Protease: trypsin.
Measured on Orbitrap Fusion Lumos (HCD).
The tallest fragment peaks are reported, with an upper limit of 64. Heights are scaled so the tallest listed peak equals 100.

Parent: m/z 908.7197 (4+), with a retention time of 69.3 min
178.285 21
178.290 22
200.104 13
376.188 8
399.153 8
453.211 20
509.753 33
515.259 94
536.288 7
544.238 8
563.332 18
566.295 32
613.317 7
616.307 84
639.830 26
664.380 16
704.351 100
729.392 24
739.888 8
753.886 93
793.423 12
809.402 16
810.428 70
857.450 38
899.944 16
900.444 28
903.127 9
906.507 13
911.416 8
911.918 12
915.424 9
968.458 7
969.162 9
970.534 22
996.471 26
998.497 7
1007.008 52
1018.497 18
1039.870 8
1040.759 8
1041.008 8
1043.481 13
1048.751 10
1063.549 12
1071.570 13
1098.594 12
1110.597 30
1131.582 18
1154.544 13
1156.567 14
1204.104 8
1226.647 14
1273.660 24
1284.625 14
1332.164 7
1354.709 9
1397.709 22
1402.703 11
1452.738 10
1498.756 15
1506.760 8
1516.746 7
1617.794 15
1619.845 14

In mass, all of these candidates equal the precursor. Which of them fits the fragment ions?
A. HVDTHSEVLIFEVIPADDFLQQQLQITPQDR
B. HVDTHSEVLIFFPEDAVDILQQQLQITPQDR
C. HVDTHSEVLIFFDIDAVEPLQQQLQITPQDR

A

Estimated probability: 99%
Peak annotations: 376.19 int. FEV, 399.15 int. PADD, 453.21 b4+, 509.75 b9++, 515.26 y4+, 566.30 b10++, 616.31 y5+, 639.83 b11++, 704.35 b12++, 729.39 y6+, 753.89 b13++, 810.43 b14++, 857.45 y7+, 970.53 y8+, 998.50 y17-NH3++, 1007.01 y17++, 1018.50 b9+, 1039.87 b27+++, 1063.55 y18++, 1098.59 y9+, 1131.58 b10+, 1226.65 y10+, 1354.71 y11+, 1506.76 b13+, 1619.85 b14+